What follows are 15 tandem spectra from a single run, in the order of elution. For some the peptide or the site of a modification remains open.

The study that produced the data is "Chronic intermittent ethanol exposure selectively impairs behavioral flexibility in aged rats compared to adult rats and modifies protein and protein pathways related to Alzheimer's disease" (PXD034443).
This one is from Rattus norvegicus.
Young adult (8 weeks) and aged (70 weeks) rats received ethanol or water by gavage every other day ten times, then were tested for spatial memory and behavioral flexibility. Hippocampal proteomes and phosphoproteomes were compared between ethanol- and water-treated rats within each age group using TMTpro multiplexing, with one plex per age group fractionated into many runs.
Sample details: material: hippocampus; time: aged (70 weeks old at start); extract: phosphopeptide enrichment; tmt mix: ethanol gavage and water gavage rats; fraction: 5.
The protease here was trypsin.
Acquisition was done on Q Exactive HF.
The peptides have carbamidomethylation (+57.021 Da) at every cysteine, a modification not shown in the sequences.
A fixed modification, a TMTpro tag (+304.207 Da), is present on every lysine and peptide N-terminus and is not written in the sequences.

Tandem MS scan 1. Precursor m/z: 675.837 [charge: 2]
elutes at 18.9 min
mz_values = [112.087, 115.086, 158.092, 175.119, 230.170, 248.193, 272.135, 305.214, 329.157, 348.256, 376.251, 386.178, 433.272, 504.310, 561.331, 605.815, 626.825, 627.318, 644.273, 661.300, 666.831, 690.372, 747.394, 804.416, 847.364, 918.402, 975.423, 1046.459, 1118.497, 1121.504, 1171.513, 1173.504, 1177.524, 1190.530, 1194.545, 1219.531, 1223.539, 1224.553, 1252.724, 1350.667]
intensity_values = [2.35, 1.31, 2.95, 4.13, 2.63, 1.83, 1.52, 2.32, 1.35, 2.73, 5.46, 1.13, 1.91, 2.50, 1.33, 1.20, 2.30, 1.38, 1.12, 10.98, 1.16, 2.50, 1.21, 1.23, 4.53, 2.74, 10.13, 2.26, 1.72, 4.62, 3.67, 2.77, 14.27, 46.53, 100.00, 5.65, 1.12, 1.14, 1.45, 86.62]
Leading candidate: AGAGEGGGSGGGGR
Confidence in the match: 99%
Mods: only the fixed ones
Monoisotopic mass: 1349.6608 Da
Intensity explained: 44%
Protein match: Phosphoinositide phospholipase C (Plcl2, F1M324)
Protein positions: 29-42
Organism: Rattus norvegicus
Precursor neutral mass: 1349.659 Da
Order taken from the database: G8-G13
Marked peaks:
m/z 112.087: imm. R-NH3
m/z 158.092: y1-NH3
m/z 175.119: y1
m/z 272.135: y3-NH3
m/z 305.214: tag ion
m/z 329.157: y4-NH3
m/z 348.256: a1
m/z 376.251: b1
m/z 386.178: y5-NH3
m/z 433.272: b2
m/z 504.310: b3
m/z 561.331: b4
m/z 644.273: y9-NH3
m/z 661.300: y9
m/z 666.831: precursor-H2O^2
m/z 690.372: b5
m/z 747.394: b6
m/z 804.416: b7
m/z 847.364: y11
m/z 918.402: y12
m/z 975.423: y13
m/z 1350.667: precursor

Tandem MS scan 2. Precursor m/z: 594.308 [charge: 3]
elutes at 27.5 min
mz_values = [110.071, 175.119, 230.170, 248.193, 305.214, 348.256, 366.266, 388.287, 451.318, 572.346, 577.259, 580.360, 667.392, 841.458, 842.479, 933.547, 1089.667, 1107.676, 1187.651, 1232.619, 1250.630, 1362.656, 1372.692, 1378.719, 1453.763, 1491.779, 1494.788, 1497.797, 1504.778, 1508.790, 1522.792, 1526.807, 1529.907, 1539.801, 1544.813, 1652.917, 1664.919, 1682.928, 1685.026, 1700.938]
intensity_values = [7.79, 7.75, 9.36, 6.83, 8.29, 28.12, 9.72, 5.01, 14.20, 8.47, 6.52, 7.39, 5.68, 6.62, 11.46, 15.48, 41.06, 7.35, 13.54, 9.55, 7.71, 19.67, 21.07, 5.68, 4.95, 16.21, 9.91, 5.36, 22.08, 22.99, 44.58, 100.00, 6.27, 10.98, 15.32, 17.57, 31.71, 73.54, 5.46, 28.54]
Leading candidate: RQPSS(ph)SSSEK
Confidence in the match: 55%
Alternatives: RQPS(ph)SSSSEK (confidence 30%); anything else (confidence 15%)
Precursor neutral mass: 1779.902 Da
Marked peaks under the best match:
m/z 305.214: tag ion
m/z 451.318: y1
m/z 572.346: b2-NH3
m/z 580.360: y2
m/z 667.392: y3
m/z 841.458: y5
m/z 842.479: b5-H3PO4
m/z 1232.619: b9-H3PO4

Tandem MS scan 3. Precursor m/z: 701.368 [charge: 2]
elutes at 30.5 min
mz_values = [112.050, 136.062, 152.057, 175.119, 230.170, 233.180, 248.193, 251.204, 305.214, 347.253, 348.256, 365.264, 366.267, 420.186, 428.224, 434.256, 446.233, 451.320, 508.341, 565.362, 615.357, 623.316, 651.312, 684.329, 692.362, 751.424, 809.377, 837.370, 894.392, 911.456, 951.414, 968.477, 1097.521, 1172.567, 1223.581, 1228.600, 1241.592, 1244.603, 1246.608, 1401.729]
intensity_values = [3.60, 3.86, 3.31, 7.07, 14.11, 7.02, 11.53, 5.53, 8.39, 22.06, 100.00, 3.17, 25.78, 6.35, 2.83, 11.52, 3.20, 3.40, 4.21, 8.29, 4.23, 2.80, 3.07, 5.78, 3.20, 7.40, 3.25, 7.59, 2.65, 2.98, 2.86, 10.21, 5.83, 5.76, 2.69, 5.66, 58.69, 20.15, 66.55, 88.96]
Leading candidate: EGCGEGGK
Confidence in the match: 90%
Mods: only the fixed ones
Monoisotopic mass: 1400.7215 Da
Intensity explained: 30%
Protein match: Calcium/calmodulin-dependent protein kinase kinase 1 (Camkk1, P97756)
Protein positions: 484-491
Organism: Rattus norvegicus
Precursor neutral mass: 1400.721 Da
Order taken from the database: G4-E5
Marked peaks:
m/z 305.214: tag ion
m/z 434.256: b1
m/z 451.320: y1
m/z 508.341: y2
m/z 565.362: y3
m/z 623.316: a3
m/z 651.312: b3
m/z 692.362: precursor-H2O^2
m/z 751.424: y5
m/z 809.377: a5
m/z 837.370: b5
m/z 894.392: b6
m/z 911.456: y6
m/z 951.414: b7
m/z 968.477: y7
m/z 1401.729: precursor

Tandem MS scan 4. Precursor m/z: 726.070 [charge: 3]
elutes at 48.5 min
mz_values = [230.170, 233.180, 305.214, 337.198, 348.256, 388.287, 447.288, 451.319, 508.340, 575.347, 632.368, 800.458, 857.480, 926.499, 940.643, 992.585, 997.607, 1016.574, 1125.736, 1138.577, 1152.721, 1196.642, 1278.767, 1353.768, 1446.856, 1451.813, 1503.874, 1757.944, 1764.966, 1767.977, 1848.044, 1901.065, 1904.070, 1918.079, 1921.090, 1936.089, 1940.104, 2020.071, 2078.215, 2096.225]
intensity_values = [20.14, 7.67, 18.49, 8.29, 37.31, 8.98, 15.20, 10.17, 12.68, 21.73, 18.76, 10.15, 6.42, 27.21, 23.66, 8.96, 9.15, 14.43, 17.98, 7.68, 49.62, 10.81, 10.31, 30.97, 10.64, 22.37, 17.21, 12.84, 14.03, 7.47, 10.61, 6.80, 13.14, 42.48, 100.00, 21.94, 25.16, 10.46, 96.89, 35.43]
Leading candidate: AAQGPAGS(ph)PDKGK
Confidence in the match: 99%
Mods: phosphorylation on S8
Monoisotopic mass: 2175.1871 Da
Intensity explained: 35%
Protein match: SRC kinase signaling inhibitor 1 (Srcin1, Q9QXY2)
Protein positions: 1145-1157
Organism: Rattus norvegicus
Precursor neutral mass: 2175.188 Da
Order taken from the database: A1-A2, P5-A6, P9-D10
Marked peaks:
m/z 305.214: tag ion
m/z 348.256: a1
m/z 447.288: b2
m/z 451.319: y1
m/z 508.340: y2
m/z 575.347: b3
m/z 632.368: b4
m/z 800.458: b6
m/z 857.480: b7
m/z 926.499: b8-H3PO4
m/z 940.643: y3
m/z 1138.577: b10-H3PO4
m/z 1152.721: y5
m/z 1278.767: y7-H3PO4
m/z 1446.856: y9-H3PO4
m/z 1503.874: y10-H3PO4

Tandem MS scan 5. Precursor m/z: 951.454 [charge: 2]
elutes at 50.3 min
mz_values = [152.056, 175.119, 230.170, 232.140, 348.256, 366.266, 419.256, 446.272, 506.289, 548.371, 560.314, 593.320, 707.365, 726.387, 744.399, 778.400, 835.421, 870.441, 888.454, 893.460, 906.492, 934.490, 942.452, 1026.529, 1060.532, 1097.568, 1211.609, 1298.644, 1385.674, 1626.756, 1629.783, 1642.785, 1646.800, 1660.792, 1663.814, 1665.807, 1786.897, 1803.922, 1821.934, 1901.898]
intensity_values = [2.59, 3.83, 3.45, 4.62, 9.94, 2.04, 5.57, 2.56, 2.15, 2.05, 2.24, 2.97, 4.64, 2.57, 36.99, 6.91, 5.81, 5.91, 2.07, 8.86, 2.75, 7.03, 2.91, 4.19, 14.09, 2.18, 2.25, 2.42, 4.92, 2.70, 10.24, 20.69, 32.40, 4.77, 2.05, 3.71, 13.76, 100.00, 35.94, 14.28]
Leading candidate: NSSNAGVGS(ph)PSNTIGR
Confidence in the match: 99%
Mods: phosphorylation on S9
Monoisotopic mass: 1900.8965 Da
Intensity explained: 36%
Protein match: Cytoplasmic linker associated protein 1 (Clasp1, F1LNQ9)
Protein positions: 1123-1138
Organism: Rattus norvegicus
Precursor neutral mass: 1900.893 Da
Order taken from the database: G8-S9, P10-S11, T13-I14
Marked peaks:
m/z 175.119: y1
m/z 232.140: y2
m/z 419.256: b1
m/z 446.272: y4
m/z 506.289: b2
m/z 560.314: y5
m/z 593.320: b3
m/z 707.365: b4
m/z 726.387: y7-H2O
m/z 744.399: y7
m/z 778.400: b5
m/z 835.421: b6
m/z 870.441: y9-H3PO4
m/z 906.492: a7
m/z 934.490: b7
m/z 942.452: precursor-H2O^2
m/z 1026.529: y11-H3PO4
m/z 1060.532: b9-H3PO4
m/z 1097.568: y12-H3PO4
m/z 1211.609: y13-H3PO4
m/z 1298.644: y14-H3PO4
m/z 1385.674: y15-H3PO4
m/z 1901.898: precursor

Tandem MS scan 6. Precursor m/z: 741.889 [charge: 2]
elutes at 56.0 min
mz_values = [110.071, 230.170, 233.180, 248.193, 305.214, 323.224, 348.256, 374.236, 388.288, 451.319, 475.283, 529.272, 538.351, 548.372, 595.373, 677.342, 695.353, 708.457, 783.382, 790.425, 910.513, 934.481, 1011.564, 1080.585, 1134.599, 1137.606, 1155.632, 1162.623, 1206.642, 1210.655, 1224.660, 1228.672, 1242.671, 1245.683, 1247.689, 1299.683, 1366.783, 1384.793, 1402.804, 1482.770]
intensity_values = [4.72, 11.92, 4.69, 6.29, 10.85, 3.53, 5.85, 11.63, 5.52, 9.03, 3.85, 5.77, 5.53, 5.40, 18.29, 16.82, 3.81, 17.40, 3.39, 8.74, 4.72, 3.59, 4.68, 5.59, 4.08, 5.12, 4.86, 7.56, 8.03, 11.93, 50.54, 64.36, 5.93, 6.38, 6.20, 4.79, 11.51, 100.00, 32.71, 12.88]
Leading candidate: S(ph)TSDIGSK
Confidence in the match: 99%
Mods: phosphorylation on S1
Monoisotopic mass: 1481.7624 Da
Intensity explained: 22%
Precursor neutral mass: 1481.763 Da
Order taken from the database: S3-D4
Marked peaks:
m/z 305.214: tag ion
m/z 451.319: y1
m/z 475.283: b2-H3PO4
m/z 538.351: y2
m/z 595.373: y3
m/z 677.342: b4-H3PO4
m/z 708.457: y4
m/z 790.425: b5-H3PO4
m/z 910.513: y6
m/z 934.481: b7-H3PO4
m/z 1011.564: y7
m/z 1482.770: precursor

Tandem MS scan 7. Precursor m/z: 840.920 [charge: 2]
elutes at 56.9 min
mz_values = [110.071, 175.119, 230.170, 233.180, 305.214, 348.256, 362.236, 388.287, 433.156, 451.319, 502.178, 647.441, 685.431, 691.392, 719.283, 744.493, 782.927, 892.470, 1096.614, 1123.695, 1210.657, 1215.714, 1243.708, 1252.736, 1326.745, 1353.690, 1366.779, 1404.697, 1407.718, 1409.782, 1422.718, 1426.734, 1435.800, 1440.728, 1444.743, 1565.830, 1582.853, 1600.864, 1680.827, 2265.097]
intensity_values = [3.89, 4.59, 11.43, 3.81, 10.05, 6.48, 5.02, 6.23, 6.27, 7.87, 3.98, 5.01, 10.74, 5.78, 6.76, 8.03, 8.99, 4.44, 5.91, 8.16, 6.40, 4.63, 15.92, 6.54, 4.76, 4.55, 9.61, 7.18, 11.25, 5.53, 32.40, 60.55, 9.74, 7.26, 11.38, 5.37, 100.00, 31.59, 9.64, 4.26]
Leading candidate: GLSEKENS(ph)E
Confidence in the match: 90%
Mods: phosphorylation on S8
Monoisotopic mass: 1679.8264 Da
Intensity explained: 14%
Protein match: Synaptotagmin-3 (Syt3, P40748)
Protein positions: 580-588
Organism: Rattus norvegicus
Precursor neutral mass: 1679.825 Da
Order taken from the database: L2-E4, S8-E9
Marked peaks:
m/z 305.214: tag ion
m/z 362.236: b1
m/z 691.392: b4
m/z 892.470: y5-H3PO4
m/z 1123.695: b5
m/z 1252.736: b6
m/z 1366.779: b7
m/z 1435.800: b8-H3PO4
m/z 1680.827: precursor

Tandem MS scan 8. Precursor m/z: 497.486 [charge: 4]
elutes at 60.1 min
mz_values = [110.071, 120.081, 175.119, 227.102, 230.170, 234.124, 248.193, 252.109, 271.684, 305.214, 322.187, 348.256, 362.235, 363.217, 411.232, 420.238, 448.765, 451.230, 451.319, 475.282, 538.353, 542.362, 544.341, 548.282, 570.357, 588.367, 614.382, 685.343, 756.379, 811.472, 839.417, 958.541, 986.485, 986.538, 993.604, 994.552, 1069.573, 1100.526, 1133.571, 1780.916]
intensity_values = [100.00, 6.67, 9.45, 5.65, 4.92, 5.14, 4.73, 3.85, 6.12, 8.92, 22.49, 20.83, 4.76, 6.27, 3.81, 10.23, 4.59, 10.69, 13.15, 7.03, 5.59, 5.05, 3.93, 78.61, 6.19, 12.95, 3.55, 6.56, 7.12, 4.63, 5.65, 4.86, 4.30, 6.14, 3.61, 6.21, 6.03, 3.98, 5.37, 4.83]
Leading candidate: TS(ph)IHNFM(ox)AHPEFR
Confidence in the match: 60%
Alternatives: T(ph)SIHNFM(ox)AHPEFR (confidence 35%)
Protein match: Plasma membrane calcium-transporting ATPase 2 (Atp2b2, P11506)
Protein positions: 1162-1174
Organism: Rattus norvegicus
Precursor neutral mass: 1985.915 Da
Marked peaks under the best match:
m/z 110.071: imm. H
m/z 120.081: imm. F
m/z 175.119: y1
m/z 227.102: int(PE)
m/z 252.109: int(HN)
m/z 305.214: tag ion
m/z 322.187: y2
m/z 363.217: b4-H3PO4^2
m/z 420.238: b5-H3PO4^2
m/z 451.230: y3
m/z 475.282: b2-H3PO4
m/z 548.282: y4
m/z 588.367: b3-H3PO4
m/z 685.343: y5
m/z 756.379: y6
m/z 839.417: y7-CH4SO
m/z 986.485: y8-CH4SO
m/z 986.538: b6-H3PO4
m/z 1100.526: y9-CH4SO
m/z 1133.571: b7-H3PO4

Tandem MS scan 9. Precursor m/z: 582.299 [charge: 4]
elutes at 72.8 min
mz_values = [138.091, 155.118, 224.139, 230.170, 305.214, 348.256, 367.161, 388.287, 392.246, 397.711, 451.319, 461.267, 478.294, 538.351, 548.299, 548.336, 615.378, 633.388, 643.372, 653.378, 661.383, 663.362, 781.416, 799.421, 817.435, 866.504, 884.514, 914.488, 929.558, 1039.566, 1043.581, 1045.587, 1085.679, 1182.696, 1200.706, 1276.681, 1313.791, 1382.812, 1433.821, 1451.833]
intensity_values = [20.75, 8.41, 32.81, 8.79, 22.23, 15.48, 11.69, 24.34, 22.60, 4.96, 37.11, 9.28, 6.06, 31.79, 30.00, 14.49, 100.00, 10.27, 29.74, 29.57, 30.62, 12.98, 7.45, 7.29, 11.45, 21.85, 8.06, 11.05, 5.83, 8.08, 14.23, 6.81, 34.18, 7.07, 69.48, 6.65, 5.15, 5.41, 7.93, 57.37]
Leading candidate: SS(ph)SISS(ph)IDKDSK
Confidence in the match: 45%
Alternatives: SSS(ph)ISS(ph)IDKDSK (confidence 30%); SS(ph)SIS(ph)SIDKDSK (confidence 10%); SSSIS(ph)S(ph)IDKDSK (confidence 10%)
Protein match: Syntaxin binding protein 5L (Stxbp5l, D3ZU84)
Protein positions: 817-828
Organism: Rattus norvegicus
Precursor neutral mass: 2325.167 Da
Marked peaks under the best match:
m/z 305.214: tag ion
m/z 392.246: b1
m/z 451.319: y1
m/z 461.267: b2-H3PO4
m/z 538.351: y2
m/z 548.299: b3-H3PO4
m/z 653.378: y3
m/z 661.383: b4-H3PO4
m/z 663.362: int(DKD)
m/z 1085.679: y4
m/z 1182.696: y5-H2O
m/z 1200.706: y5
m/z 1313.791: y6
m/z 1382.812: y7-H3PO4

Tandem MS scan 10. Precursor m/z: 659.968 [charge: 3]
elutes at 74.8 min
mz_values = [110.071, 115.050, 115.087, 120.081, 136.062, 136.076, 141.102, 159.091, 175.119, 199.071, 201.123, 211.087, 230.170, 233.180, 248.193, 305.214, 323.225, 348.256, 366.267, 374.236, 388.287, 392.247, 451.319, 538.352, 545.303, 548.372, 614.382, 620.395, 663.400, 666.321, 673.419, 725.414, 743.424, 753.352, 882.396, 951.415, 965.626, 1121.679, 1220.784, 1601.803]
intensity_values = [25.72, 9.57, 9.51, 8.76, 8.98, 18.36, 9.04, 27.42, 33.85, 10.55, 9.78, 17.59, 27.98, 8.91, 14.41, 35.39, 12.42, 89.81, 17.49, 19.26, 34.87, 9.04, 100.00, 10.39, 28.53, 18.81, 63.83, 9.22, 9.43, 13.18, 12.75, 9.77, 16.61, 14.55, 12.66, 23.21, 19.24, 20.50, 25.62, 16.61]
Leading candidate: GCGSSES(ph)WEYK
Confidence in the match: 99%
Mods: phosphorylation on S7
Monoisotopic mass: 1976.8836 Da
Intensity explained: 38%
Protein match: NHS-like 1 (Nhsl1, A0A8I6ASC1)
Protein positions: 620-630
Organism: Rattus norvegicus
Precursor neutral mass: 1976.882 Da
Order taken from the database: G1-S4, S7-W8
Marked peaks:
m/z 136.076: imm. Y
m/z 159.091: imm. W
m/z 305.214: tag ion
m/z 451.319: y1
m/z 614.382: y2
m/z 666.321: b4
m/z 725.414: y3-H2O
m/z 743.424: y3
m/z 753.352: b5
m/z 882.396: b6
m/z 951.415: b7-H3PO4

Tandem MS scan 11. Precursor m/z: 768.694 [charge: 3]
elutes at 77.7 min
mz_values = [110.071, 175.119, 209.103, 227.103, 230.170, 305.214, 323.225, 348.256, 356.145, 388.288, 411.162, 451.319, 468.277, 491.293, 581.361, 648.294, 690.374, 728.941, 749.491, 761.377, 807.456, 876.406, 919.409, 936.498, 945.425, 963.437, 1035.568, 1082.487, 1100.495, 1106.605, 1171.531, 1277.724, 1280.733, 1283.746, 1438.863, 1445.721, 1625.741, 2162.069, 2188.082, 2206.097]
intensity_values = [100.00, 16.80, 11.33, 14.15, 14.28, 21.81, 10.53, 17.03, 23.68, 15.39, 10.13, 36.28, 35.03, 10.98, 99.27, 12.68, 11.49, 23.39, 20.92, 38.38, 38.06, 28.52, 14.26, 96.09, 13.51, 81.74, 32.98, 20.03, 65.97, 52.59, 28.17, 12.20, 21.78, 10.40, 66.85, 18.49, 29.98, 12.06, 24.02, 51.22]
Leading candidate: YLPEEVAHSDIS(ph)ETSSR
Confidence in the match: 30%
Alternatives: YLPEEVAHSDISETS(ph)SR (confidence 25%); YLPEEVAHSDISETSS(ph)R (confidence 25%); YLPEEVAHSDISET(ph)SSR (confidence 20%)
Protein match: Glutamate receptor ionotropic, NMDA 2A (Grin2a, Q00959)
Protein positions: 1051-1067
Organism: Rattus norvegicus
Precursor neutral mass: 2303.060 Da
Marked peaks under the best match:
m/z 110.071: imm. H
m/z 175.119: y1
m/z 209.103: int(AH)
m/z 227.103: int(PE)
m/z 305.214: tag ion
m/z 356.145: int(PEE)
m/z 411.162: int(AHSD)
m/z 468.277: b1
m/z 581.361: b2
m/z 648.294: y6-H3PO4
m/z 761.377: y7-H3PO4
m/z 807.456: b4
m/z 876.406: y8-H3PO4
m/z 936.498: b5
m/z 963.437: y9-H3PO4
m/z 1035.568: b6
m/z 1100.495: y10-H3PO4
m/z 1106.605: b7
m/z 1171.531: y11-H3PO4
m/z 1445.721: b10
m/z 1625.741: y15-H3PO4

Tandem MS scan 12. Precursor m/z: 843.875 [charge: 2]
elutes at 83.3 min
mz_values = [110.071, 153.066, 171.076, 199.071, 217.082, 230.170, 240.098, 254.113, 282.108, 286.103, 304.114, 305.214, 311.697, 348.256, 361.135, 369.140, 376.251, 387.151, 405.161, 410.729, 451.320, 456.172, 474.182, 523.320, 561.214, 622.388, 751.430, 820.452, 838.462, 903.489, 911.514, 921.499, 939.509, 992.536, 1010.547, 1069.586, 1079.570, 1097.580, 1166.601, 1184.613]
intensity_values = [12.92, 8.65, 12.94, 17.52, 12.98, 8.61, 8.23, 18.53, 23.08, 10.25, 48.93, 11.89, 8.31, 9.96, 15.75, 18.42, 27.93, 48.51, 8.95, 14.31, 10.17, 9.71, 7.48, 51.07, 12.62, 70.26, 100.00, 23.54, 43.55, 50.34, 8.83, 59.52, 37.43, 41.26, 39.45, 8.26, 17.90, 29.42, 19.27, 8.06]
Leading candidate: AFVESTASSTS(ph)ES
Confidence in the match: 80%
Alternatives: AFVESTASST(ph)SES (confidence 10%); AFVESTASSTSES(ph) (confidence 5%)
Protein match: Regulator of G-protein signaling 17 (Predicted), isoform CRA_a (Rgs17, A6KIP2)
Protein positions: 198-210
Organism: Rattus norvegicus
Precursor neutral mass: 1685.735 Da
Marked peaks under the best match:
m/z 217.082: y2-H2O
m/z 304.114: y3-H3PO4
m/z 305.214: tag ion
m/z 348.256: a1
m/z 376.251: b1
m/z 405.161: y4-H3PO4
m/z 523.320: b2
m/z 622.388: b3
m/z 751.430: b4
m/z 820.452: b5-H2O
m/z 838.462: b5
m/z 911.514: a6
m/z 921.499: b6-H2O
m/z 939.509: b6
m/z 992.536: b7-H2O
m/z 1010.547: b7
m/z 1069.586: a8
m/z 1079.570: b8-H2O
m/z 1097.580: b8
m/z 1166.601: b9-H2O
m/z 1184.613: b9

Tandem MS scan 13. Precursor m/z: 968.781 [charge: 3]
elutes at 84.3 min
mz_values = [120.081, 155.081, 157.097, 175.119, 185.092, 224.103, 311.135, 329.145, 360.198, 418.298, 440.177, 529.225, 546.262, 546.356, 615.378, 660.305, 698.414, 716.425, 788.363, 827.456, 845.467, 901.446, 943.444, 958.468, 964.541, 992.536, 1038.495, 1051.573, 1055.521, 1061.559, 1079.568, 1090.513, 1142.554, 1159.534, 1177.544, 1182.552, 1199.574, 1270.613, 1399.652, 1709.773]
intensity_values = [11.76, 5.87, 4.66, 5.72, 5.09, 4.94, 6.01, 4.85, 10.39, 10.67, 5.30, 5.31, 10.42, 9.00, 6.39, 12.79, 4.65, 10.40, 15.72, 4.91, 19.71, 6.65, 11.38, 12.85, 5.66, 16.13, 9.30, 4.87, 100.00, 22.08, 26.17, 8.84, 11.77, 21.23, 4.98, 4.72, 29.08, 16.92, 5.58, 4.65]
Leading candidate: LQS(ph)TEFSPSGSEAGSPGLQNGEGQR
Confidence in the match: 85%
Alternatives: LQST(ph)EFSPSGSEAGSPGLQNGEGQR (confidence 15%)
Mods: phosphorylation on S3
Monoisotopic mass: 2903.3259 Da
Intensity explained: 88%
Protein match: Dematin actin binding protein (Dmtn, A0A8I6AT61)
Protein positions: 301-325
Organism: Rattus norvegicus
Precursor neutral mass: 2903.321 Da
Order taken from the database: S3-E5, P8-S11, G21-E22, G23-Q24
Marked peaks under the best match:
m/z 120.081: imm. F
m/z 155.081: int(PG)
m/z 157.097: int(SP-CO)
m/z 175.119: y1
m/z 185.092: int(SP)
m/z 329.145: int(SPSG)
m/z 360.198: y3
m/z 418.298: b1
m/z 529.225: int(PSGSEA)
m/z 546.262: y5
m/z 546.356: b2
m/z 615.378: b3-H3PO4
m/z 660.305: y6
m/z 716.425: b4-H3PO4
m/z 788.363: y7
m/z 845.467: b5-H3PO4
m/z 901.446: y8
m/z 943.444: b5
m/z 958.468: y9
m/z 992.536: b6-H3PO4
m/z 1038.495: y10-NH3
m/z 1055.521: y10
m/z 1079.568: b7-H3PO4
m/z 1090.513: b6
m/z 1142.554: y11
m/z 1159.534: b7-H2O
m/z 1177.544: b7
m/z 1182.552: y12-NH3
m/z 1199.574: y12
m/z 1270.613: y13
m/z 1399.652: y14
m/z 1709.773: y18-H2O

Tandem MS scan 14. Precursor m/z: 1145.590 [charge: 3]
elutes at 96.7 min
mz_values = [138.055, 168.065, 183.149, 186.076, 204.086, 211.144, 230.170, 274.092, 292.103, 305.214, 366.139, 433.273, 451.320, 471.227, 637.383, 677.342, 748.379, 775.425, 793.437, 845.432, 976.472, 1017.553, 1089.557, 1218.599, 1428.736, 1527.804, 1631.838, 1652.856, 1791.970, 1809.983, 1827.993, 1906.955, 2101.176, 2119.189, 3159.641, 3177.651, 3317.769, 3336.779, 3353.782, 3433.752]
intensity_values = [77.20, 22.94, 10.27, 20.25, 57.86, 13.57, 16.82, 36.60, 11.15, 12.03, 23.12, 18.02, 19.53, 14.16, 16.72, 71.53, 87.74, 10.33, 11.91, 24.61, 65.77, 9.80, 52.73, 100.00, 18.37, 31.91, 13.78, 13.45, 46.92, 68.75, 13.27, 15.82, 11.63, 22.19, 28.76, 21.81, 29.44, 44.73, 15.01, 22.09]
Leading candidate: QEDAPMIEPLVPEETKQSS(ph)GEK
Confidence in the match: 70%
Alternatives: QEDAPMIEPLVPEETKQS(ph)SGEK (confidence 25%)
Protein match: Erythrocyte membrane protein band 4.1-like 3 (Epb41l3, A6KF70)
Protein positions: 786-807
Organism: Rattus norvegicus
Precursor neutral mass: 3433.748 Da
Marked peaks under the best match:
m/z 183.149: int(PL-CO)
m/z 211.144: int(PL)
m/z 305.214: tag ion
m/z 433.273: b1
m/z 451.320: y1
m/z 471.227: int(PMIE)
m/z 637.383: y3
m/z 677.342: b3
m/z 748.379: b4
m/z 793.437: y5-H3PO4
m/z 845.432: b5
m/z 976.472: b6
m/z 1017.553: int(PEETKQ)
m/z 1089.557: b7
m/z 1218.599: b8
m/z 1428.736: b10
m/z 1527.804: b11
m/z 1809.983: y11-H3PO4
m/z 2119.189: y14-H3PO4

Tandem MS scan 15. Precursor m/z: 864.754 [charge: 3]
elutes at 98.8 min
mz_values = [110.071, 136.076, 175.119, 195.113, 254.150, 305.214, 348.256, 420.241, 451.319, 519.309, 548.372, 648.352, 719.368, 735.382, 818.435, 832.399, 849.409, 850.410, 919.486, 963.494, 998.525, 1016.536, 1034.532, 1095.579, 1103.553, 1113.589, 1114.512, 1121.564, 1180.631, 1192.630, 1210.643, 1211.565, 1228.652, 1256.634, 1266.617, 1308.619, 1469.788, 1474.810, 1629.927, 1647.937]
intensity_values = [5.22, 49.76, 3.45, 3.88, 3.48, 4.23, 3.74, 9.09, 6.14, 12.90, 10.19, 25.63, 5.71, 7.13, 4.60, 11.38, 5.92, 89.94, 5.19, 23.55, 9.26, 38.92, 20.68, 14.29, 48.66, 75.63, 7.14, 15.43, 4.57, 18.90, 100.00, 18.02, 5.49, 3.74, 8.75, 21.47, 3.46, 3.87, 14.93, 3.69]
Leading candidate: DVESDLASYPPPTVSSS(ph)LTSR
Confidence in the match: 25%
Alternatives: DVESDLASYPPPTVS(ph)SSLTSR (confidence 25%); DVESDLASYPPPTVSS(ph)SLTSR (confidence 25%); DVESDLASYPPPTVSSSLTS(ph)R (confidence 15%)
Protein match: Protein bassoon (Bsn, O88778)
Protein positions: 3375-3395
Organism: Rattus norvegicus
Precursor neutral mass: 2591.240 Da
Marked peaks under the best match:
m/z 136.076: imm. Y
m/z 175.119: y1
m/z 195.113: int(PP)
m/z 305.214: tag ion
m/z 420.241: b1
m/z 519.309: b2
m/z 648.352: b3
m/z 719.368: y7-H3PO4
m/z 735.382: b4
m/z 818.435: y8-H3PO4
m/z 832.399: b5-H2O
m/z 850.410: b5
m/z 919.486: y9-H3PO4
m/z 963.494: b6
m/z 1034.532: b7
m/z 1103.553: b8-H2O
m/z 1113.589: y11-H3PO4
m/z 1114.512: y10
m/z 1121.564: b8
m/z 1210.643: y12-H3PO4
m/z 1211.565: y11
m/z 1266.617: b9-H2O
m/z 1308.619: y12